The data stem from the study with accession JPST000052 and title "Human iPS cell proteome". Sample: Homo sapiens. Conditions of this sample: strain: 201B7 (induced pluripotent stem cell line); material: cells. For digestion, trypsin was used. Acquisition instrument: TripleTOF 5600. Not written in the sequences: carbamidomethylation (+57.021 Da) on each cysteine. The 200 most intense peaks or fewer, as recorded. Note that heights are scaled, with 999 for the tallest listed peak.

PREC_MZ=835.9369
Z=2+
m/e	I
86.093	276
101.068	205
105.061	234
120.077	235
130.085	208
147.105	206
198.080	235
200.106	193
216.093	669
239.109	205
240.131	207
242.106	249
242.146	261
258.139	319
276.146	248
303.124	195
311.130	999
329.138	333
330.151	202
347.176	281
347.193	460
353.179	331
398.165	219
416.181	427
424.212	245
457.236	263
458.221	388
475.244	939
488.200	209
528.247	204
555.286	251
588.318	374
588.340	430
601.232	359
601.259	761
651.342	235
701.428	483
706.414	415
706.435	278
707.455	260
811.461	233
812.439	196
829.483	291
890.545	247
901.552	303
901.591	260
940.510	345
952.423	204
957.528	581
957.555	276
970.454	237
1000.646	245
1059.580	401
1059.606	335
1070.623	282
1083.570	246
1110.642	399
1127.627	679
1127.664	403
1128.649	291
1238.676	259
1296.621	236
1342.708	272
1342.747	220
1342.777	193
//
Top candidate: (+42.01)-ASQSQGIQQLLQAEK
Match confidence: 0.99
Intensity explained: 42%
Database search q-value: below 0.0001
Labelled peaks:
347.193	y(3)
475.244	y(4)
588.340	y(5)
701.428	y(6)
829.483	y(7)
957.528	y(8)
1070.623	y(9)
1127.627	y(10)
1342.747	y(12)
416.181	b(4)
601.259	b(6)
970.454	b(9)
130.085	y(1)-NH3
457.236	y(4)-H2O
458.221	y(4)-NH3
811.461	y(7)-H2O
812.439	y(7)-NH3
940.510	y(8)-NH3
1238.676	y(11)-NH3
311.130	b(3)-H2O
398.165	b(4)-H2O